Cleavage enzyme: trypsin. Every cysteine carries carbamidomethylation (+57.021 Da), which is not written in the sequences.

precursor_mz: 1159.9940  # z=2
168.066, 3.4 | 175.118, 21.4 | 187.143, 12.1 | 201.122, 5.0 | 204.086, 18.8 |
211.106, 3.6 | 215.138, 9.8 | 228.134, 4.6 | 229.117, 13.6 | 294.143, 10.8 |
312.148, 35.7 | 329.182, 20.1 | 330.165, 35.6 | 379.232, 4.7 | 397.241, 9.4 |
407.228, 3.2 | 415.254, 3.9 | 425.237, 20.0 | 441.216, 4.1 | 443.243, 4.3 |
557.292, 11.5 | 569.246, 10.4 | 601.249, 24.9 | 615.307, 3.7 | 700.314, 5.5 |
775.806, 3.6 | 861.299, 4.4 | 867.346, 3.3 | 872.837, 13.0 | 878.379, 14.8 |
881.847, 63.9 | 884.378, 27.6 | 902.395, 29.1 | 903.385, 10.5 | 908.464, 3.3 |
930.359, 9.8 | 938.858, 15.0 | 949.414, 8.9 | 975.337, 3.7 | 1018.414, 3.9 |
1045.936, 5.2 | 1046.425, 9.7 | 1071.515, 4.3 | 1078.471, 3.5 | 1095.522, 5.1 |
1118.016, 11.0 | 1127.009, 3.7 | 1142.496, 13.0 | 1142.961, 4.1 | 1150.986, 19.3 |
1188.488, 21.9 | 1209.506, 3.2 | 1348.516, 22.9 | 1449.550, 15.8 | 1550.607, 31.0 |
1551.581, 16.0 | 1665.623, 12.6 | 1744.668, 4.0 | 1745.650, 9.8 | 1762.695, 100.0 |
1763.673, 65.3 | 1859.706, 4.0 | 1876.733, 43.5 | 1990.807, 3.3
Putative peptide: EVTINPDTTCGNDW[+15.9949]VCEHR (good)
Modified residues: oxidation on W14 | Formula: C94H143N29O36S2 | Error: +1.8 ppm | Matched intensity: 69% | Bonds covered: 14 of 18 | Neutral mass: 2317.973 Da
Explained peaks: 175.118: y1; 441.216: y3; 601.249: y4; 700.314: y5; 902.395: y6; 1188.488: y9; 1348.516: y10; 1449.550: y11; 1550.607: y12; 775.806: y12 2+; 1665.623: y13; 1762.695: y14; 881.847: y14 2+; 1876.733: y15; 938.858: y15 2+; 1045.936: y17 2+; 229.117: b2; 330.165: b3; 443.243: b4; 557.292: b5; 884.378: y6-H2O; 1744.668: y14-H2O; 1745.650: y14-NH3; 872.837: y14-H2O 2+; 1859.706: y15-NH3; 930.359: y15-NH3 2+; 211.106: b2-H2O; 425.237: b4-H2O; 1990.807: b17-NH3; 201.122: a2; 415.254: a4; 1150.986: precursor-H2O 2+; 187.143: internal TI-CO; 215.138: internal TI; 228.134: internal IN; 329.182: internal TIN